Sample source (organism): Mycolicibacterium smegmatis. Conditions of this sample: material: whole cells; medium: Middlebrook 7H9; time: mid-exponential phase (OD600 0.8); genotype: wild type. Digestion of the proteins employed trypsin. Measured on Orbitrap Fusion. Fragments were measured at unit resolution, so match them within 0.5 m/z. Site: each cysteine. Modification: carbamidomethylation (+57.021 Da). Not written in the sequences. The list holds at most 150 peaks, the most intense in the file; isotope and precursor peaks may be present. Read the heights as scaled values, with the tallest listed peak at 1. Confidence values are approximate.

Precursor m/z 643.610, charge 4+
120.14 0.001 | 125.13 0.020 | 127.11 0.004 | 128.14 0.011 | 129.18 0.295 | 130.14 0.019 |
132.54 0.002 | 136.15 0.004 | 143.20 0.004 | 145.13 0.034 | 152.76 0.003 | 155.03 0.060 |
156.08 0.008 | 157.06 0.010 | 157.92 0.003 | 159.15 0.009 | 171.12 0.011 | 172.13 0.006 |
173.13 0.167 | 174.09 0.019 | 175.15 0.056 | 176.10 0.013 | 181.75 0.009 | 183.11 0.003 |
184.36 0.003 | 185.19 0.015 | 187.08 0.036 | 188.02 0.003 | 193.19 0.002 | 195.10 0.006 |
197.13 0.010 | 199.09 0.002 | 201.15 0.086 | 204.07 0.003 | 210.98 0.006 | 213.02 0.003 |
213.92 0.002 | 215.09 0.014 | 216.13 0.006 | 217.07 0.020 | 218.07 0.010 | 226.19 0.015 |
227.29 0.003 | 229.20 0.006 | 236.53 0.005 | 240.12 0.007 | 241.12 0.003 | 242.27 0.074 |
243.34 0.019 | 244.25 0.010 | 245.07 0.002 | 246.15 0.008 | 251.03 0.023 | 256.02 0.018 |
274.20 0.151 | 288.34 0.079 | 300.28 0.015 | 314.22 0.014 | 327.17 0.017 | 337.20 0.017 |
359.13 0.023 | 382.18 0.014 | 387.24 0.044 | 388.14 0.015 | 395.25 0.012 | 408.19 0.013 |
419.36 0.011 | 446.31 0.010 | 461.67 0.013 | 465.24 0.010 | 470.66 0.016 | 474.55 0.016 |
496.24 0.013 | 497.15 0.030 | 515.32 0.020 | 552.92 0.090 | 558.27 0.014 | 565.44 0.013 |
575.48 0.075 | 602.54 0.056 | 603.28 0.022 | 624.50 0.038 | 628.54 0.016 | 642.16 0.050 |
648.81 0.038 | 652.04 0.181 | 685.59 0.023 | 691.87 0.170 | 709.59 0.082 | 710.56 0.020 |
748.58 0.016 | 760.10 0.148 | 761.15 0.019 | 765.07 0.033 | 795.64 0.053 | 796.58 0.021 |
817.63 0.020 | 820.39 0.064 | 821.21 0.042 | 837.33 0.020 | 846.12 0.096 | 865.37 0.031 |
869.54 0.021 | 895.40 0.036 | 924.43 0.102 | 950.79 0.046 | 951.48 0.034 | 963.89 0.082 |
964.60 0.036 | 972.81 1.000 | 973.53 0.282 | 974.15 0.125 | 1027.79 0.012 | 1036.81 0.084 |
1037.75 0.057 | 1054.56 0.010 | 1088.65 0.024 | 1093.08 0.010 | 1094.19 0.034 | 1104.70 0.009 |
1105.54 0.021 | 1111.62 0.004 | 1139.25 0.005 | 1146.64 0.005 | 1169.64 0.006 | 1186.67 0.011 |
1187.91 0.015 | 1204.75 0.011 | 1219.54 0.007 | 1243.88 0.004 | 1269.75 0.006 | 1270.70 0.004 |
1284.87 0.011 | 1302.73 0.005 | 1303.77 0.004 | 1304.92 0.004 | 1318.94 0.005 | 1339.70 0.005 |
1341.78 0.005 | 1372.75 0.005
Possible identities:
1) LSGEIKPGVTATDVVLTVTDMLRR (99%)
Modified residues: none | Elemental formula: C111H195N31O36S | Intensity explained: 58% | Bond coverage: 16 of 23 | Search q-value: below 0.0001 | Protein: Aconitate hydratase A (acnA, A0QX20) | Organism: Mycolicibacterium smegmatis | Precursor neutral mass: 2570.411 Da
What each peak is: 173.13 is a2 | 175.15 is y1 | 201.15 is b2 | 288.34 is y4^2+ | 387.24 is b4 | 388.14 is b4 13C | 552.92 is y9^2+ | 575.48 is y4 | 602.54 is y10^2+ | 652.04 is y11^2+ | 691.87 is y19^3+ | 709.59 is y12^2+ | 760.10 is y13^2+ | 795.64 is y14^2+ | 820.39 is y23^3+ | 846.12 is y15^2+ | 895.40 is y16^2+ | 924.43 is y17^2+ | 963.89 is y18-18^2+ or y18-17^2+ | 964.60 is b10-18 | 972.81 is y18^2+ | 973.53 is y8-18 | 1036.81 is y19^2+